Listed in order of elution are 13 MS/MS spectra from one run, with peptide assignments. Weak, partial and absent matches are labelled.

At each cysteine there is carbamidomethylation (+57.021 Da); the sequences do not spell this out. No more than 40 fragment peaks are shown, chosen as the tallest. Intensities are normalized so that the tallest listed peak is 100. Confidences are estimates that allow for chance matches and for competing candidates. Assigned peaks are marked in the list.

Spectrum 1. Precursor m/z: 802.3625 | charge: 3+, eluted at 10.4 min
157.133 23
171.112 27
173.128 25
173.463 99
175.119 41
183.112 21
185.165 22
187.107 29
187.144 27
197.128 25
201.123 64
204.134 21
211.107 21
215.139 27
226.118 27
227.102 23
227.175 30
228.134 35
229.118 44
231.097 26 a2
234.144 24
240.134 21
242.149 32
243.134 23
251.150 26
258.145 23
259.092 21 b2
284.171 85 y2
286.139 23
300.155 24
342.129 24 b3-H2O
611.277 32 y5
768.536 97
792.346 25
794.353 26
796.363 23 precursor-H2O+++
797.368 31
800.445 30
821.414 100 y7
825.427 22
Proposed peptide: EETEN[+0.9840]KDDKEDIHPLPDDHK
Probability correct: 0.60
Runners-up: something unlisted, 0.40

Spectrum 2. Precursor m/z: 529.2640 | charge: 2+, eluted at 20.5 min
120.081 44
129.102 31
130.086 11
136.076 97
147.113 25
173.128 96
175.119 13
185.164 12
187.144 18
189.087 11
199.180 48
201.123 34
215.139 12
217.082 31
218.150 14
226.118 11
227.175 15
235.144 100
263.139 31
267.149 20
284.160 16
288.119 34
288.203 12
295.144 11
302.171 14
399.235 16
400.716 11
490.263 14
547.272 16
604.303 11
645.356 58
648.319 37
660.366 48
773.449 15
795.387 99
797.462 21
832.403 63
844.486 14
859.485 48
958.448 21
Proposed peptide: unassigned

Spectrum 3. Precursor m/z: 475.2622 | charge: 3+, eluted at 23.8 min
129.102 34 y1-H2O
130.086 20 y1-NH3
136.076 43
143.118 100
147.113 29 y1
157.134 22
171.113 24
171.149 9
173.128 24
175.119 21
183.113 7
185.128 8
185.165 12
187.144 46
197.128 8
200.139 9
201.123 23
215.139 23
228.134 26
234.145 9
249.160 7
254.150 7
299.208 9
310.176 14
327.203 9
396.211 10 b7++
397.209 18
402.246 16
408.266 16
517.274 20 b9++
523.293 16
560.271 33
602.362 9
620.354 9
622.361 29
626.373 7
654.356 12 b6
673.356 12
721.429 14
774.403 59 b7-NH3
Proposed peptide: VRPD[+14.0157]TAHIELMK
Probability correct: 0.30
Runners-up: VR[+14.0157]PDTAHIELMK, 0.10; something unlisted, 0.60
The fragments leave the site open.

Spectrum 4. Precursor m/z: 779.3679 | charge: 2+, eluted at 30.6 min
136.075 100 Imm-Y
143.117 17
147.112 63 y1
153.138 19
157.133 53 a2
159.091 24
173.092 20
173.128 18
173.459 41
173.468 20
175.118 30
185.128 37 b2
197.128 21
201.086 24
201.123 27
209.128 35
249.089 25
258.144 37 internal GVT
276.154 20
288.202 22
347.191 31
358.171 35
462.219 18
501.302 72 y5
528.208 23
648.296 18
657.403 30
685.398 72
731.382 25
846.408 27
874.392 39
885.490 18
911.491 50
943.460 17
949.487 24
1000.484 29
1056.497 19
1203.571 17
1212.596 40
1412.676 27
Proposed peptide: ALMGDSSDNYPGVTK with an M+3 precursor
Probability correct: 0.35
Runners-up: something unlisted, 0.65

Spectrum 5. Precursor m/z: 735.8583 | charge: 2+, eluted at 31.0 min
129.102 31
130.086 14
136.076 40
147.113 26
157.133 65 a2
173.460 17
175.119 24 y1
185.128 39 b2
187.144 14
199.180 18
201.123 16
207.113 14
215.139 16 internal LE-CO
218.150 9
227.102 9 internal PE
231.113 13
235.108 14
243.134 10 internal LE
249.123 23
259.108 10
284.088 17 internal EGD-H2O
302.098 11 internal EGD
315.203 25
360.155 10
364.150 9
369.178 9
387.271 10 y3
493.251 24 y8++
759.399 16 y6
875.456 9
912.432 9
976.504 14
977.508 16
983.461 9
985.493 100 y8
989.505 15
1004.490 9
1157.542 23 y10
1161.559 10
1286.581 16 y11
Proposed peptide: ALEGDPEQ[+0.9840]QDVIR
Probability correct: 0.50
Runners-up: ALEGDPEQQ[+0.9840]DVIR, 0.50
The fragments leave the site open.

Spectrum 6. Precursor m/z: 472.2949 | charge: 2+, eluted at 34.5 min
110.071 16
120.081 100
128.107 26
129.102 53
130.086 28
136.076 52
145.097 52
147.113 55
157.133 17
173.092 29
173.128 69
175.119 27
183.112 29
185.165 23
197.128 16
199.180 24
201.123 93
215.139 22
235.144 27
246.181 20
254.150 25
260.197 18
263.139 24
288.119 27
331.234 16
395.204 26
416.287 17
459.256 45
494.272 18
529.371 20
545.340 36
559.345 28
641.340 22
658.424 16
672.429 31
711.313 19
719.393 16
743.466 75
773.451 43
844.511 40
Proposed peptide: unidentified

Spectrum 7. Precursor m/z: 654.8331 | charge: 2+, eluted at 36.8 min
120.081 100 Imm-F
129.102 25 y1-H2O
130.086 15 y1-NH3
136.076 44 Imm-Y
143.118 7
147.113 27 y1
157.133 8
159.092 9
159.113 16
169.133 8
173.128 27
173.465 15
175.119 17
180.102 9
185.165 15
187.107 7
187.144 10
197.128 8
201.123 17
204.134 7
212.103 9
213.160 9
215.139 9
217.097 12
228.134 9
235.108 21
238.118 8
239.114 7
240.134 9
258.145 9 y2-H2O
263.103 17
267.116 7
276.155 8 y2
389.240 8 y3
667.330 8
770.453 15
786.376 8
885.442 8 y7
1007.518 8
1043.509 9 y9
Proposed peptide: KHGTEGFYLEK
Probability correct: 0.90
Runners-up: n/a

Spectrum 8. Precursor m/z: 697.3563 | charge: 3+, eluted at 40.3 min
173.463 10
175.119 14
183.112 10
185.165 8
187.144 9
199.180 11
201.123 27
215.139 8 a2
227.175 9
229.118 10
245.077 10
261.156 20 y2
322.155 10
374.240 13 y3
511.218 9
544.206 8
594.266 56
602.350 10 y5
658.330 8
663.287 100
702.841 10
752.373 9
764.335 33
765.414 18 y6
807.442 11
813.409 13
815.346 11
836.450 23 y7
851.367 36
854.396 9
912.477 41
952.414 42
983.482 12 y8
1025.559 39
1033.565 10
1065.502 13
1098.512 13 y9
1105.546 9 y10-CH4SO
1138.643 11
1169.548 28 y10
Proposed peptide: LEAIHKEVADM[+15.9949]AYDIINK with an M+1 precursor
Probability correct: 0.90
Runners-up: n/a

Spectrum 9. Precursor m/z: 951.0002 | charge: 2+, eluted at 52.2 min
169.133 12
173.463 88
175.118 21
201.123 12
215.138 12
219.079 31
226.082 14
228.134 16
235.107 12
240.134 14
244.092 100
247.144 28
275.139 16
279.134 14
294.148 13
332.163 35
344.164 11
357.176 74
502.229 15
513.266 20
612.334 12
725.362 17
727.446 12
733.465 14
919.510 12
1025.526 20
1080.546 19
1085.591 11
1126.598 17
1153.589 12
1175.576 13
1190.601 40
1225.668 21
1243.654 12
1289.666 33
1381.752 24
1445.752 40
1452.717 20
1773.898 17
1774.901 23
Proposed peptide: not identified

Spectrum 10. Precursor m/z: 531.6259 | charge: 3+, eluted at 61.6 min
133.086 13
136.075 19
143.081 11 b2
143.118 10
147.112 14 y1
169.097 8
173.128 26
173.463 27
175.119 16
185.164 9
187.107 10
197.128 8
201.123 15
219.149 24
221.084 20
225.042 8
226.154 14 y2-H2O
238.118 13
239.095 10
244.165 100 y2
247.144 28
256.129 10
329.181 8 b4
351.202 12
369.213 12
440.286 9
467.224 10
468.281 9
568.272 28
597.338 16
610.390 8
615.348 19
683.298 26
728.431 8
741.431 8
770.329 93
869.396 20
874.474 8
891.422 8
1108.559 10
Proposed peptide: AAVSIQSLIDHVDPK
Probability correct: 0.65
Runners-up: something unlisted, 0.35

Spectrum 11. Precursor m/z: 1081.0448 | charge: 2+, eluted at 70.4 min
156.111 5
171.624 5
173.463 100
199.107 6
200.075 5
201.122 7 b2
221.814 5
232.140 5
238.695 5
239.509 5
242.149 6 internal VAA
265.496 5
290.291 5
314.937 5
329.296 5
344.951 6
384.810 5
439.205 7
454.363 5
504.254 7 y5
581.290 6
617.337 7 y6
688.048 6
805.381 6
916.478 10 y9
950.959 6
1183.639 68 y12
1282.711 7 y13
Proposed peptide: TVAAM[+15.9949]DCLVPGIGEIIGGSQR with an M+1 precursor
Probability correct: 0.90
Runners-up: n/a

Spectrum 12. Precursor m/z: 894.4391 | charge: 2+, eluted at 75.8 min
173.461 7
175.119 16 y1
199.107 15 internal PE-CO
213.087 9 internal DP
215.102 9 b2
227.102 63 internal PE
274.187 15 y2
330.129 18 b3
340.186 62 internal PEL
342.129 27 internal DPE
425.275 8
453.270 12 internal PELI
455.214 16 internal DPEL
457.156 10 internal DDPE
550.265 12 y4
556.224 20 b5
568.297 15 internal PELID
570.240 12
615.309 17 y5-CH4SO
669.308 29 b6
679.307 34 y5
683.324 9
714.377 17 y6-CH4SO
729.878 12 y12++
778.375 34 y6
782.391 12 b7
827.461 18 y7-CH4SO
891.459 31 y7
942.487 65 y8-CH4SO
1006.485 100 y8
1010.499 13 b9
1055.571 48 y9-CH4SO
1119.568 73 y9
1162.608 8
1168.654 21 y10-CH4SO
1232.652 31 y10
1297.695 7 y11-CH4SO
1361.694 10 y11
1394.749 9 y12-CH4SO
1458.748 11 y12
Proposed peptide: VDDPELIDLVEM[+15.9949]EVR
Probability correct: 0.99
Runners-up: n/a

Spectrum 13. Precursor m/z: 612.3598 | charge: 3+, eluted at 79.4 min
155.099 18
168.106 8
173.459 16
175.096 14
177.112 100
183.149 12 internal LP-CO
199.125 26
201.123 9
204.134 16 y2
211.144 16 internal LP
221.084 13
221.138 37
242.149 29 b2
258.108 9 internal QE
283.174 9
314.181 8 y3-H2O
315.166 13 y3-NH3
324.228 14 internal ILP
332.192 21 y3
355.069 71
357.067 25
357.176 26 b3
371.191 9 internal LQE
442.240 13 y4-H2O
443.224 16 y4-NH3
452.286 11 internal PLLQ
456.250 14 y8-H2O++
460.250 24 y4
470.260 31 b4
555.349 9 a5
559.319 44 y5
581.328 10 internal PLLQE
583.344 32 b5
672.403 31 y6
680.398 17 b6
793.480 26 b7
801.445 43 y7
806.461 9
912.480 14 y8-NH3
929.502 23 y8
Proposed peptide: IQDILPLLQEIVQQGK
Probability correct: 0.99
Runners-up: n/a

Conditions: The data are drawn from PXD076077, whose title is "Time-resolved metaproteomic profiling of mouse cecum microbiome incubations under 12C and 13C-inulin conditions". Enzyme: trypsin. Instrument = Orbitrap Fusion; fragmentation = HCD.